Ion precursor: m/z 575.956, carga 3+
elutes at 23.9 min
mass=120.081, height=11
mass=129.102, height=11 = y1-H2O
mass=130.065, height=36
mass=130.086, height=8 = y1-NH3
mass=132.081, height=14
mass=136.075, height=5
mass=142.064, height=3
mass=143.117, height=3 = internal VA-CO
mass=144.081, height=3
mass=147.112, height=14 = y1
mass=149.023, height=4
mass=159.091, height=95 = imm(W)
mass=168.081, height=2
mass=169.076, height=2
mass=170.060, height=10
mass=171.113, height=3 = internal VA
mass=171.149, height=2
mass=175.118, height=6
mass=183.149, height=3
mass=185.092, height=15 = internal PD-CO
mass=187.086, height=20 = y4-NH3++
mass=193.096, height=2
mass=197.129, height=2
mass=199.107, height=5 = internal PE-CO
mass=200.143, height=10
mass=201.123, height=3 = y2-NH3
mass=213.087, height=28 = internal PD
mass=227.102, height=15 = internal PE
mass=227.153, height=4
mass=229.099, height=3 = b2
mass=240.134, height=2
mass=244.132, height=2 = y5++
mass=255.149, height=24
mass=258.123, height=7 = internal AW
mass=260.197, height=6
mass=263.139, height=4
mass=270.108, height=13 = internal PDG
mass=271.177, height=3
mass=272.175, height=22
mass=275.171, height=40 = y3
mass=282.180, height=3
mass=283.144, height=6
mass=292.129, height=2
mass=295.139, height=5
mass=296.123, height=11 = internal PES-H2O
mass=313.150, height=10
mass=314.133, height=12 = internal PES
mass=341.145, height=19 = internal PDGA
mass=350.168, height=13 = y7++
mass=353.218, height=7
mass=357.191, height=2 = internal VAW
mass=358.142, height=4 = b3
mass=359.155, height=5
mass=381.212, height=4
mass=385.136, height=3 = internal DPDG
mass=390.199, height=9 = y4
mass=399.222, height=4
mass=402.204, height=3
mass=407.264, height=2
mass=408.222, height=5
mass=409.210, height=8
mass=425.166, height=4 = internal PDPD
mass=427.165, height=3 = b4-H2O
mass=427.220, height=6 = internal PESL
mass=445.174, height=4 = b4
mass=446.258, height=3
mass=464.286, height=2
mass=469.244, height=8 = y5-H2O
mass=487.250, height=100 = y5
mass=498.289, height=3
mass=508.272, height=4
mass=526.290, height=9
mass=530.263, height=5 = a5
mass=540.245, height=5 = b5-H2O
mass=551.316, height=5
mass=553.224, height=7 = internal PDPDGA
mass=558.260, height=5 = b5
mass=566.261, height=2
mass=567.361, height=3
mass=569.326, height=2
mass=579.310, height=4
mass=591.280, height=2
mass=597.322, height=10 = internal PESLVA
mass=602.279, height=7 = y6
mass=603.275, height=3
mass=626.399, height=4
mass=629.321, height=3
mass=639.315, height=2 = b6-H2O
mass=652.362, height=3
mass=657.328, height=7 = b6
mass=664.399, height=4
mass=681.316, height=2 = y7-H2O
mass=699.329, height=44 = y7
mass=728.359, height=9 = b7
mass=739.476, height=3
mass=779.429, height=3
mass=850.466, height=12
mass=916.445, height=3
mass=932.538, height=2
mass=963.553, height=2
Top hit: MPESLVAWLPDPDGAK
Conf.: 99%
Formula: C78H120N18O24S; Share of listed intensity explained: 64%; Cleavages seen: 12 of 15; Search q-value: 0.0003; Precursor neutral mass: 1724.846 Da

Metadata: Peptides were produced with trypsin as the protease. Fragmentation: HCD; instrument: Q Exactive.